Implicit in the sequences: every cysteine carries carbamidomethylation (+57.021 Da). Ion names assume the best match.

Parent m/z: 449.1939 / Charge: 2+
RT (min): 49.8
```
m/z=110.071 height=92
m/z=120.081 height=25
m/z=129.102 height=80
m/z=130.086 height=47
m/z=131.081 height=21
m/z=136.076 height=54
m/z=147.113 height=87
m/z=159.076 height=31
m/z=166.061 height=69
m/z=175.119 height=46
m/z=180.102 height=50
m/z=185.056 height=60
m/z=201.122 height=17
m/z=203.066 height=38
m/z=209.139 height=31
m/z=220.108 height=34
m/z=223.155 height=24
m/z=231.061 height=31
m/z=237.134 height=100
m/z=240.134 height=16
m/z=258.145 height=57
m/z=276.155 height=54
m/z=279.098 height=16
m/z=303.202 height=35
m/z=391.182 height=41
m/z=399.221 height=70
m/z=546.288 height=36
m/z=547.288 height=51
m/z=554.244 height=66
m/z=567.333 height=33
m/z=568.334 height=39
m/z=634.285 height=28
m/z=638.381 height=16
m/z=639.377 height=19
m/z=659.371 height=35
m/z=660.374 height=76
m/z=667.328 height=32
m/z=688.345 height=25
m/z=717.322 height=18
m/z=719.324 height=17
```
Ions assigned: y(1) at 147.11, y(1)-H2O at 129.10, y(4) at 554.24, y(2)-H2O at 258.15, y(2) at 276.16, Y immonium at 136.08, y(1)-NH3 at 130.09, y(3) at 391.18, a(2) at 203.07, y(5) at 667.33, b(2) at 231.06
Candidate: DDLYDEK (secure, 99%)
Modifications: none
Elemental formula: C38H56N8O17
Calculated monoisotopic mass: 896.3763 Da
Precursor mass error: -3.4 ppm
Matched intensity: 34%
Taxon: Mus musculus
Observed mass: 896.373 Da
Residues the ladder does not order: none

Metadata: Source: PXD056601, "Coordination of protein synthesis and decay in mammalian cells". The sample was sourced from Mus musculus. Proteins were cut into peptides with trypsin. Instrument and fragmentation method: Orbitrap Exploris 480, HCD.